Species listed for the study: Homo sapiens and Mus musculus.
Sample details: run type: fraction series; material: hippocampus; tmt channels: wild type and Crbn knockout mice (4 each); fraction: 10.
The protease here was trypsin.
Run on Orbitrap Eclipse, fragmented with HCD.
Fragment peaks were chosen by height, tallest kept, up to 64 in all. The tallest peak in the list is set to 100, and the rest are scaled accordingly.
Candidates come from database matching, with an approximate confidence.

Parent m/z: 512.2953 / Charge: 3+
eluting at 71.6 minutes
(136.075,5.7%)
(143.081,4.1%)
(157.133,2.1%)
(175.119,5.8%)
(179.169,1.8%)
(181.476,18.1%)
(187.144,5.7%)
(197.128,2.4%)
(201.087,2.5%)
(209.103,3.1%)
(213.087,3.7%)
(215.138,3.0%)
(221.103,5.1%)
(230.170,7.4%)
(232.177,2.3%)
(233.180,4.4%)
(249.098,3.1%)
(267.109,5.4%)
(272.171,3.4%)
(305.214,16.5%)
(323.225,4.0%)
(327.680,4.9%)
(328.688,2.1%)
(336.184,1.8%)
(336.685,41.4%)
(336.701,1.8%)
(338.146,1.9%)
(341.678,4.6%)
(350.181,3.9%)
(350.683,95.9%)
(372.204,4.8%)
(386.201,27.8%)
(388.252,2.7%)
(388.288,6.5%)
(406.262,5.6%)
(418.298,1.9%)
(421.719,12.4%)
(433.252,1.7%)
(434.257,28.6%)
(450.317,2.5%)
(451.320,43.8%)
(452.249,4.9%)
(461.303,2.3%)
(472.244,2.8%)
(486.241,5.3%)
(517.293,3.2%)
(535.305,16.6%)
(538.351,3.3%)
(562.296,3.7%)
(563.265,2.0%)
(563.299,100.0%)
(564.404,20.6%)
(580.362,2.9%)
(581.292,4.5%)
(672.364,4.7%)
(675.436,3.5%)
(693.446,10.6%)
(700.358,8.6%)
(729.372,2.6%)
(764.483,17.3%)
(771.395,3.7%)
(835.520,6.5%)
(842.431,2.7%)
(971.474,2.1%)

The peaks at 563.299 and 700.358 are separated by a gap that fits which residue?
The residue matching the gap of 137.059 is histidine (H), residue mass 137.059.

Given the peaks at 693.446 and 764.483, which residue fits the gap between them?
The residue matching the gap of 71.037 is alanine (A), residue mass 71.037.

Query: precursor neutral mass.
1533.864 Da [(m/z − 1.00728) × 3].

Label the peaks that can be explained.
y1 +K[+304.2071] 451.320
y2 +L 564.404
y3 +E 693.446
y4 +A 764.483
y5 +A 835.520
b1 +[+304.2071]-E 434.257
b2 +E 563.299
b3 +H 700.358
b3^2+ 350.683
b4 +A 771.395
b4^2+ 386.201
b5 +A 842.431
b5^2+ 421.719
b6 +E 971.474
b6^2+ 486.241
y3-H2O 675.436
b3-H2O^2+ 341.678
a1 406.262
a2 535.305
a3 672.364
int AA 143.081
int AE 201.087
int HA 209.103
int EH-H2O 249.098
int EH 267.109
int EHA 338.146
whole tag 305.214

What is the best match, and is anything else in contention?
[+304.2071]-EEHAAELK[+304.2071], 99%